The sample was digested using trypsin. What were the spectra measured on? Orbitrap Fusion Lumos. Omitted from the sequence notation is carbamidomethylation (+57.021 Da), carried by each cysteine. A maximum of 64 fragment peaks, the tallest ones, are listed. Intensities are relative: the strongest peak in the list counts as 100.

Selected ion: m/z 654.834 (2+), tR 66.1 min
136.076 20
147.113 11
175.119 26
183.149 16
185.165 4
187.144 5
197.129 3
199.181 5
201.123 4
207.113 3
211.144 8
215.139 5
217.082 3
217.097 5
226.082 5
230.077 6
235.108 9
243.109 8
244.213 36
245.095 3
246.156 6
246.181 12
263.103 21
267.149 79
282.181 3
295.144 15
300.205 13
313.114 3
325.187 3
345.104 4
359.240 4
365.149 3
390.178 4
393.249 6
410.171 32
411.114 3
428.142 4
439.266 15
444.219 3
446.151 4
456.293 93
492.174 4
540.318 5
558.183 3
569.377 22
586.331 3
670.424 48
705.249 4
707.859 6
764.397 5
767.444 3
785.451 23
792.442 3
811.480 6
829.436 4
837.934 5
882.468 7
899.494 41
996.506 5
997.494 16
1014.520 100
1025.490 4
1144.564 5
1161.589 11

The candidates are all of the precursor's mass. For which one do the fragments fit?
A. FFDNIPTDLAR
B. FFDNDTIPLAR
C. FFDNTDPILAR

B, which is FFDNDTIPLAR.

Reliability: very strong
Labelled peaks:
* 175.119 = y1
* 246.156 = y2
* 359.240 = y3
* 456.293 = y4
* 569.377 = y5
* 670.424 = y6
* 785.451 = y7
* 899.494 = y8
* 1014.520 = y9
* 1161.589 = y10
* 295.144 = b2
* 410.171 = b3
* 439.266 = y4-NH3
* 767.444 = y7-H2O
* 882.468 = y8-NH3
* 996.506 = y9-H2O
* 997.494 = y9-NH3
* 1144.564 = y10-NH3
* 267.149 = a2
* 183.149 = internal IP-CO
* 187.144 = internal TI-CO
* 197.129 = internal TI-H2O
* 211.144 = internal IP
* 215.139 = internal TI
* 217.082 = internal DT
* 230.077 = internal DN
* 235.108 = internal FD-CO
* 263.103 = internal FD
* 282.181 = internal PLA
* 345.104 = internal DND
* 446.151 = internal DNDT
* 492.174 = internal FDND